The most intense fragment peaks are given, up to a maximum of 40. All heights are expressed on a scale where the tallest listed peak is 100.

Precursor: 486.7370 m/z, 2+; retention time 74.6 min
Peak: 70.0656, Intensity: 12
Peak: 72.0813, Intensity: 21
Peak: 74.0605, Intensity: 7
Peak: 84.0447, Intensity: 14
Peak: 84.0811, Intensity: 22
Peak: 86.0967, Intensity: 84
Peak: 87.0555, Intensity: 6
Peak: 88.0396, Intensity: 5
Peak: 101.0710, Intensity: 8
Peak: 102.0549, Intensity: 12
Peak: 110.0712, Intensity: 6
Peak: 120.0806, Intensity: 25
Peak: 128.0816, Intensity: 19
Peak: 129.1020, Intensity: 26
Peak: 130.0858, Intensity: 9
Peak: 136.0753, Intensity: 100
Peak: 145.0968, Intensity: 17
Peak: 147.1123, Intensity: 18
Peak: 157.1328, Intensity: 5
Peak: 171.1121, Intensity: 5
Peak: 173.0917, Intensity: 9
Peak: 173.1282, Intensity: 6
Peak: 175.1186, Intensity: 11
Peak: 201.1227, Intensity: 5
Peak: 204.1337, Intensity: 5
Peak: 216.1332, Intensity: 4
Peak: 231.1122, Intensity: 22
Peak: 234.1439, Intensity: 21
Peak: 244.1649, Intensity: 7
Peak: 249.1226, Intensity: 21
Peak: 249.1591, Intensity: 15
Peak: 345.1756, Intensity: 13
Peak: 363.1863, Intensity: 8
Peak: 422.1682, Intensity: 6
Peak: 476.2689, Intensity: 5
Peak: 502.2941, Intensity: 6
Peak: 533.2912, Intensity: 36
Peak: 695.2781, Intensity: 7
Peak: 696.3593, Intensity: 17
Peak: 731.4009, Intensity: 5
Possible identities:
* EFYGLESK, probability 99%
Calculated monoisotopic mass: 971.4600 Da | Precursor error: -0.6 ppm | Intensity explained: 68% | Cleavages seen: 6 of 7 | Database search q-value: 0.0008 | Neutral mass: 971.459 Da | Order not fixed by the main ion series: E1-F2
Peak labels: 84.0447 (E-H2O immonium), 84.0811 (K-NH3 immonium), 86.0967 (L/I immonium), 102.0549 (a1), 120.0806 (F immonium), 129.1020 (y1-H2O), 130.0858 (y1-NH3), 136.0753 (Y immonium), 147.1123 (y1), 171.1121 (internal-GL), 216.1332 (y2-H2O), 234.1439 (y2), 249.1226 (a2), 345.1756 (y3-H2O), 363.1863 (y3), 422.1682 (b3-H2O), 476.2689 (y4), 533.2912 (y5), 696.3593 (y6)

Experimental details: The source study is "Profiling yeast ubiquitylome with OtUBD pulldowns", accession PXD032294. Taxon: Saccharomyces cerevisiae. Sample conditions: material: whole cell lysate, affinity pulldown eluate; medium: YPD; time: mid-exponential phase. Peptides were generated by digestion with trypsin. Which instrument? Q Exactive.